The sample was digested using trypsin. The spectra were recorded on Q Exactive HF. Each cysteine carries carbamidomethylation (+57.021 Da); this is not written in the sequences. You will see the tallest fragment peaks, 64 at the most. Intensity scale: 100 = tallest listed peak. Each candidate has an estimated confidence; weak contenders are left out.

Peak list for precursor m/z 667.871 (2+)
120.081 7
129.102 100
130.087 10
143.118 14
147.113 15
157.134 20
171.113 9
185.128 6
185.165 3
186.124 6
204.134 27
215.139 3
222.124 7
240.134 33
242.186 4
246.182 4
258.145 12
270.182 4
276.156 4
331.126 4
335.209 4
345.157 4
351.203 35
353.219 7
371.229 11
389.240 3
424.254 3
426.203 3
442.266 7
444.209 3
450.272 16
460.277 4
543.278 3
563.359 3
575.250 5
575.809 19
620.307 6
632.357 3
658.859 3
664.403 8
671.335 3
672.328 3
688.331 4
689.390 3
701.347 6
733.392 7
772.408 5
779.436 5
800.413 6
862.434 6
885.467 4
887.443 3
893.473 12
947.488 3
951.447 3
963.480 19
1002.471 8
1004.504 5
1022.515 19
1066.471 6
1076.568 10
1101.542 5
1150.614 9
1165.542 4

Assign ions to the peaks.
147.11 y1 +K
204.13 y2 +G
351.20 y3 +F
450.27 y4 +V
563.36 y5 +I
664.40 y6 +T
779.44 y7 +D
893.47 y8 +N
1022.52 y9 +E
1150.61 y10 +K
575.81 y10^2
632.36 y11^2 +L
185.13 b2 +AL
442.27 b4 +KE
671.34 b6 +ND
885.47 b8 +TI
129.10 y1-H2O
130.09 y1-NH3
186.12 y2-H2O
1004.50 y9-H2O
424.25 b4-H2O
157.13 a2
658.86 precursor-H2O^2
331.13 internal-NDT
444.21 internal-NDTI
120.08 imm F

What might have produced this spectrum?
ALKENDTIVFGK
Estimated confidence: high
Alternatives: -
Apparently also in the isolation window: EKITELCAIEK (2+), giving b2 258.15, y2 276.16, b3 371.23, y3 389.24, y4 460.28, y5 620.31, y6 733.39, y7 862.43, y8 963.48, y9 1076.57